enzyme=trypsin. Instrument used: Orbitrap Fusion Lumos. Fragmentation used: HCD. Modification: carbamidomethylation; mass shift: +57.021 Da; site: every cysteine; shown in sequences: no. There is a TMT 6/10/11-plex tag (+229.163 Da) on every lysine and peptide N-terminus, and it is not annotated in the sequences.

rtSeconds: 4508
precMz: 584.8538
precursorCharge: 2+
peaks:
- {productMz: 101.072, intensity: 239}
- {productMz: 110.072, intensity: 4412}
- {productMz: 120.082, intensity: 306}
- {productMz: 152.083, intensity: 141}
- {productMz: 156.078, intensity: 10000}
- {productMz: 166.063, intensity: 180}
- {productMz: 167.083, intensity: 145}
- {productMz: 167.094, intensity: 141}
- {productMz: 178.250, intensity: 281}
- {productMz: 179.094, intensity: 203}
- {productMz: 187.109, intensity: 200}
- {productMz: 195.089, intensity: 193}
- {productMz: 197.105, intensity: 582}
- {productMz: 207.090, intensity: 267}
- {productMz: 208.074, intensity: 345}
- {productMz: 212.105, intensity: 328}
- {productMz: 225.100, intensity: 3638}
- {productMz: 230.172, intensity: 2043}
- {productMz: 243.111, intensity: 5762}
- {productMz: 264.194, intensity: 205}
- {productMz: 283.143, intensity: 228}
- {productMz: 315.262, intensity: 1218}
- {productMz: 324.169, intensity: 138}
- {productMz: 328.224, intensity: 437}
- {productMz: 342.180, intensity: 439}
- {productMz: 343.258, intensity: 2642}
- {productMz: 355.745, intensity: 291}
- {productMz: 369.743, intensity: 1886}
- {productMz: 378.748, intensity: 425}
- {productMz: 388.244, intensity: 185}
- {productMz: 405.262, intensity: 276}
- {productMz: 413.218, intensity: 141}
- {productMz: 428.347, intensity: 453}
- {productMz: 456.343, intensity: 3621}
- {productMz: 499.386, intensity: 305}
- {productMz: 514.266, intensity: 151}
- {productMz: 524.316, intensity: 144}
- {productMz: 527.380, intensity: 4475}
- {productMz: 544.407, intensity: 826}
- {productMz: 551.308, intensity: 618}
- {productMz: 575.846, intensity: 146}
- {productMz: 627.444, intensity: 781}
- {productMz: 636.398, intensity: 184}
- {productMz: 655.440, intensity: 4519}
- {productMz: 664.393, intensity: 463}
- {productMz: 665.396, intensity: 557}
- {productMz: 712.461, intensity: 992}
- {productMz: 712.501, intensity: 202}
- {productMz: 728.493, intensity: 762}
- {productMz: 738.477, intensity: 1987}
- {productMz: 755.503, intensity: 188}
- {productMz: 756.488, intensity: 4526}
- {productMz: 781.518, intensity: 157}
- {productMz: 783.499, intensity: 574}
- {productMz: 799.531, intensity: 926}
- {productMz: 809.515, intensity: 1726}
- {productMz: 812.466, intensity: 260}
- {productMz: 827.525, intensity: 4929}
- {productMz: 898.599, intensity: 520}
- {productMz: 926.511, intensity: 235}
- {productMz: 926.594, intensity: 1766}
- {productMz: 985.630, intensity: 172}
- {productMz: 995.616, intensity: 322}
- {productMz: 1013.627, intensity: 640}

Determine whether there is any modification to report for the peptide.
Modifications to report: none.

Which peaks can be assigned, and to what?
156.078 (y1 +H) | 243.111 (y2 +S) | 342.180 (y3 +V) | 413.218 (y4 +A) | 514.266 (y5 +T) | 343.258 (b1 +L) | 456.343 (b2 +L) | 527.380 (b3 +A) | 655.440 (b4 +Q) | 756.488 (b5 +T) | 827.525 (b6 +A) | 926.594 (b7 +V) | 1013.627 (b8 +S) | 225.100 (y2-18) | 324.169 (y3-18) | 738.477 (b5-18) | 809.515 (b6-18) | 995.616 (b8-18) | 315.262 (a1) | 428.347 (a2) | 499.386 (a3) | 627.444 (a4) | 728.493 (a5) | 799.531 (a6) | 898.599 (a7) | 985.630 (a8) | 575.846 (precursor-18^2) | 187.109 (int. VS) | 101.072 (Q immonium) | 110.072 (H immonium) | 230.172 (whole tag)

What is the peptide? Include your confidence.
LLAQTAVSH (secure)

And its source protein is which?
Delta-aminolevulinic acid dehydratase (Dhaf_3351, B8G2L9), residues 145 to 153.

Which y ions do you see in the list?
y1, y2, y3, y4 and y5.